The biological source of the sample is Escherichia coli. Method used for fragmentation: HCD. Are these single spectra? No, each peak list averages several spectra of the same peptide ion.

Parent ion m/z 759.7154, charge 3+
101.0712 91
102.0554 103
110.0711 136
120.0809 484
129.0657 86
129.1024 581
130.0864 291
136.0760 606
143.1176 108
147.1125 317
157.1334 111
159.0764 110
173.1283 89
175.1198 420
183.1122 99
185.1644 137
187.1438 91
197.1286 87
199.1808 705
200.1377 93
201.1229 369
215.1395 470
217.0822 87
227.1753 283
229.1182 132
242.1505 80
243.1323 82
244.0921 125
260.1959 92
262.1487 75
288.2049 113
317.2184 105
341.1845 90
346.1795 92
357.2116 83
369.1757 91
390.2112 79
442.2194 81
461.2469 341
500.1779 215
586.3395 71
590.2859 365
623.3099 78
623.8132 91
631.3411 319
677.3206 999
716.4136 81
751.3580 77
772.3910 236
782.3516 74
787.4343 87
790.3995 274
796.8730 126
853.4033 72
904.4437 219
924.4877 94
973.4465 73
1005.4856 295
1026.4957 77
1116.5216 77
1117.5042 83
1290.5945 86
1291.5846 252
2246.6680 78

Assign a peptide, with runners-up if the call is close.
LSSAVTNLNNTT(prop)TNLSEAQSR
How sure: high, 99%

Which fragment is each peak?
101.07 = Q immonium | 102.06 = E immonium | 173.13 = a(2) | 175.12 = y(1) | 183.11 = b(2)-H2O | 201.12 = b(2) | 262.15 = y(2) | 341.18 = b(4)-H2O | 390.21 = y(3) | 461.25 = y(4) | 590.29 = y(5) | 623.31 = y(11)-H2O++ | 623.81 = y(11)-H2O++ isotope | 677.32 = y(6) | 772.39 = y(7)-H2O | 790.40 = y(7) | 904.44 = y(8) | 1005.49 = y(9)

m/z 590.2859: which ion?
It is y(5) at m/z 590.2859: the last 5 residues (EAQSR), charge 1+.

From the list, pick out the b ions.
b2.

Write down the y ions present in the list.
y1, y2, y3, y4, y5, y6, y7, y8 and y9.